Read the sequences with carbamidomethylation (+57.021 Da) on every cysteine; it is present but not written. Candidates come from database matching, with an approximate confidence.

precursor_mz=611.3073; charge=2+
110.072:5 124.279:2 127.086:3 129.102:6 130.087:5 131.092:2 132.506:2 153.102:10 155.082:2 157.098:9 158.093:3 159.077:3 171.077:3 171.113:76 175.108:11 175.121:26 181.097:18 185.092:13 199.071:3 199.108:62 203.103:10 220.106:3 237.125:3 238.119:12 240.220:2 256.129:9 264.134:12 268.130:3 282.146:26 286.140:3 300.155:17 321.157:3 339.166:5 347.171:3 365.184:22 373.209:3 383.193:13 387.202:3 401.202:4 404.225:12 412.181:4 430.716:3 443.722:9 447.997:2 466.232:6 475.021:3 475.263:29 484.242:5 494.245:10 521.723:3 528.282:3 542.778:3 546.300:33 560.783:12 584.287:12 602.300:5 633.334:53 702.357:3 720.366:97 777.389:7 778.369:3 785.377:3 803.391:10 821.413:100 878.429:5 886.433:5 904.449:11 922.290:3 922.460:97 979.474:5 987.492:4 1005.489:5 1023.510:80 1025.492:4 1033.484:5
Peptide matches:
1. TPTTTSSAASAAR, firm, 99%
Modifications: none; Molecular formula: C48H84N16O21; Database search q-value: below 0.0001; From protein: ELK domain-containing protein (NCU04826, Q7S6K9); Position in protein: 241-253; Species: Neurospora crassa; Stretches of unproven order: S10-A12
Labelled peaks: 175.121 y1 | 404.225 y4 | 475.263 y5 | 546.300 y6 | 633.334 y7 | 720.366 y8 | 821.413 y9 | 922.460 y10 | 1023.510 y11 | 560.783 y12++ | 199.108 b2 | 300.155 b3 | 401.202 b4 | 158.093 y1-NH3 | 387.202 y4-NH3 | 702.357 y8-H2O | 803.391 y9-H2O | 904.449 y10-H2O | 1005.489 y11-H2O | 181.097 b2-H2O | 282.146 b3-H2O | 383.193 b4-H2O | 484.242 b5-H2O | 171.113 a2 | 373.209 a4 | 602.300 prec-H2O++ | 159.077 int. SA | 175.108 int. TT-CO | 185.092 int. TT-H2O | 203.103 int. TT

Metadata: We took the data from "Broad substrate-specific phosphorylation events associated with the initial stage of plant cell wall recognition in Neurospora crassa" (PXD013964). Sample species: Neurospora crassa. Conditions of this sample: strain: FGSC 2489; genotype: wild type; medium: Vogel's salts, pre-grown on 2% sucrose; treatment: cellobiose; dose: 0.5%; time: 2 minute. The digest was prepared with trypsin. Source instrument: Q Exactive.